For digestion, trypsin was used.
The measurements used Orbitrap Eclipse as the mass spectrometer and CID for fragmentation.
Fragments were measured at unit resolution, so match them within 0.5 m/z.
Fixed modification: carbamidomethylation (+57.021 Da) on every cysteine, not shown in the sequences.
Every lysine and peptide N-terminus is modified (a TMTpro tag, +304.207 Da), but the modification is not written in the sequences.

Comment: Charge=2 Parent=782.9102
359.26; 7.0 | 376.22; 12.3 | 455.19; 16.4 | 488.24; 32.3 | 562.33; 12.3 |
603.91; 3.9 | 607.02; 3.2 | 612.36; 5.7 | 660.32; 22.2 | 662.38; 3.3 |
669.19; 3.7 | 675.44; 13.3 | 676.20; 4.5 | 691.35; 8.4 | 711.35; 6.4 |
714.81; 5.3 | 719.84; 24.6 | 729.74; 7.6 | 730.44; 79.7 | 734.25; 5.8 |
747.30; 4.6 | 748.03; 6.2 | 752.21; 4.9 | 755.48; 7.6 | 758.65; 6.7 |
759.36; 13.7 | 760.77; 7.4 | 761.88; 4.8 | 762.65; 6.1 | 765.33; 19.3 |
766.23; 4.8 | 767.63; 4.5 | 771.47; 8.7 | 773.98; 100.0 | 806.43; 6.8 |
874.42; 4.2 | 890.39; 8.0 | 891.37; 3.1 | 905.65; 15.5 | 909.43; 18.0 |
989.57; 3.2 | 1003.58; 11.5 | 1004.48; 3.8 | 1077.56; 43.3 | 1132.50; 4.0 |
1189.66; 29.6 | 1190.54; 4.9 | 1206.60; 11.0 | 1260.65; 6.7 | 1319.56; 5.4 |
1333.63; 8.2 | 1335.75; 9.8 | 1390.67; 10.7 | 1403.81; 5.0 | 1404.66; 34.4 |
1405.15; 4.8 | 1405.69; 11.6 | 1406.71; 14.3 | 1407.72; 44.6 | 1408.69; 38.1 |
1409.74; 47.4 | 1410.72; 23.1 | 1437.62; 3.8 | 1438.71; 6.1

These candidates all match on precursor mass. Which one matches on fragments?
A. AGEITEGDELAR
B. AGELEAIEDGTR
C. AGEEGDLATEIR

A - AGEITEGDELAR. Matches among the b and y ions: 15 for A, 8 for B and 9 for C.

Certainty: 0.99
Fragment assignments: 773.98 -> p-H2O(2+), 1077.56 -> b8, 488.24 -> y4, 1189.66 -> y11, 660.32 -> y6, 905.65 -> b6, 675.44 -> b4, 562.33 -> b3, 376.22 -> b1, 1003.58 -> y9, 1206.60 -> b9, 1390.67 -> b11, 771.47 -> y7-H2O, 890.39 -> y8, 359.26 -> y3, 1319.56 -> b10, 1190.54 -> y11 iso1, 1132.50 -> y10, 1004.48 -> y9 iso1, 891.37 -> y8 iso1